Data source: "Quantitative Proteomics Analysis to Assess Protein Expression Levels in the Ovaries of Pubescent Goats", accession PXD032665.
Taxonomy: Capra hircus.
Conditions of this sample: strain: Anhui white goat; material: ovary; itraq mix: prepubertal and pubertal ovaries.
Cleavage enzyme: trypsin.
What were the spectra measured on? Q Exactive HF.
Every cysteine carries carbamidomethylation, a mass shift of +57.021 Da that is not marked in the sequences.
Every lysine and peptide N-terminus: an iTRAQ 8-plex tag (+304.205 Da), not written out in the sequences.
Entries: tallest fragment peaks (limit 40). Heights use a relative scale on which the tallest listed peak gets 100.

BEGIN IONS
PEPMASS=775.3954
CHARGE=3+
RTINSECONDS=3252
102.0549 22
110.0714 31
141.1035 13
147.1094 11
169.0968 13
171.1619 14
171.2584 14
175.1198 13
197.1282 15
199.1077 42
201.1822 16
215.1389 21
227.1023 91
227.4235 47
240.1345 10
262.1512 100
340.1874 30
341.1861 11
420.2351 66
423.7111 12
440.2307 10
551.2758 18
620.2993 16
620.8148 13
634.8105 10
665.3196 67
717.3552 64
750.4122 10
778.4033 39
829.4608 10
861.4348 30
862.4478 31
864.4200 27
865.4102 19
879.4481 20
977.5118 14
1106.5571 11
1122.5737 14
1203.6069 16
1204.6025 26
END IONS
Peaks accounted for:
imm. E 102.0549
int(PA-CO) 141.1035
int(PA) 169.0968
y1 175.1198
int(LT-H2O) 197.1282
int(EP-CO) 199.1077
int(LT) 215.1389
int(EP) 227.1023
int(PAA) 240.1345
y2 262.1512
int(LEP) 340.1874
b1 420.2351
y8-H2O 2+ 423.7111
b2 551.2758
y6 620.2993
b3 665.3196
y7 717.3552
a4 750.4122
b4 778.4033
b5-H2O 861.4348
y8 864.4200
b5 879.4481
y9 977.5118
y10 1106.5571
y11 1203.6069
Assignment: DMNLTLEPEIFPAATDSR
Match probability: 0.99
Competing matches: none
Molecular formula: C94[13C]7H162N25[15N]O34S; Monoisotopic mass: 2323.1673 Da; Error: -1.2 ppm; Cleavages seen: 13 of 17; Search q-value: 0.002; Measured neutral mass: 2323.164 Da; Residues the ladder does not order: L6-E7, A13-D16